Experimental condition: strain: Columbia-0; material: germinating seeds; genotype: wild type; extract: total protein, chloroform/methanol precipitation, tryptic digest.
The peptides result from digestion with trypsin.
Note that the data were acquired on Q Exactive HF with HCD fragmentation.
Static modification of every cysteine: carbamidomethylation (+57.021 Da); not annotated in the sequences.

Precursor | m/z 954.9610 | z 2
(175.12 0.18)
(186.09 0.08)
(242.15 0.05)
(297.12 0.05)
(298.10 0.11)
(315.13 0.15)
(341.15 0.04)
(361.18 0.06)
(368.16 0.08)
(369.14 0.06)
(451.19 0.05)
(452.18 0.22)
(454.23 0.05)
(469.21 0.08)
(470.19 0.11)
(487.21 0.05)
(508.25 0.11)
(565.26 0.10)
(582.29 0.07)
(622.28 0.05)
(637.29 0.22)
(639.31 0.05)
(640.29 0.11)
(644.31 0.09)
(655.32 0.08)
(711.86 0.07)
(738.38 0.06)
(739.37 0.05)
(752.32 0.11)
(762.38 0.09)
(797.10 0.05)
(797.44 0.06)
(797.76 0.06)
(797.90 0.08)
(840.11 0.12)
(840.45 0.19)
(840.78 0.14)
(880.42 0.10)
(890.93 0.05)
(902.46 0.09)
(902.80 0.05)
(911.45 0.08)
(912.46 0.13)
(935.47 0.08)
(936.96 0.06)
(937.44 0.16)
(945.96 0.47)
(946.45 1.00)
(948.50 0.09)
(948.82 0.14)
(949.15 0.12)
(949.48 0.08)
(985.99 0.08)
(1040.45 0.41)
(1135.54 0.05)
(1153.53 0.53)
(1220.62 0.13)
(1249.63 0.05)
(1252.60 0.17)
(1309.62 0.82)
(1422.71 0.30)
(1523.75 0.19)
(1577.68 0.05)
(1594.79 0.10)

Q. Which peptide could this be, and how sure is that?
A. QGEATLGVICKDEFGER (prob. 0.99)

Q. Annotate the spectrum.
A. 175.12 [y1]; 186.09 [b2]; 297.12 [b3-H2O]; 298.10 [b3-NH3]; 315.13 [b3]; 361.18 [y3]; 368.16 [b4-H2O]; 369.14 [b4-NH3]; 469.21 [b5-H2O]; 470.19 [b5-NH3]; 487.21 [b5]; 508.25 [y4]; 582.29 [b6-H2O]; 637.29 [y5]; 639.31 [b7-H2O]; 640.29 [b7-NH3]; 655.32 [y11²⁺]; 711.86 [y12²⁺]; 738.38 [b8-H2O]; 752.32 [y6]; 762.38 [y13²⁺]; 797.90 [y14²⁺]; 880.42 [y7]; 890.93 [y16²⁺]; 945.96 [prec-H2O²⁺]; 946.45 [prec-NH3²⁺]; 1040.45 [y8]; 1153.53 [y9]; 1252.60 [y10]; 1309.62 [y11]; 1422.71 [y12]; 1523.75 [y13]; 1594.79 [y14]

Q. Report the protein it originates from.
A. Vicilin-like seed storage protein At2g28490 (At2g28490, Q9SK09), residues 145 to 161; it is shared, with other genes numbering 3.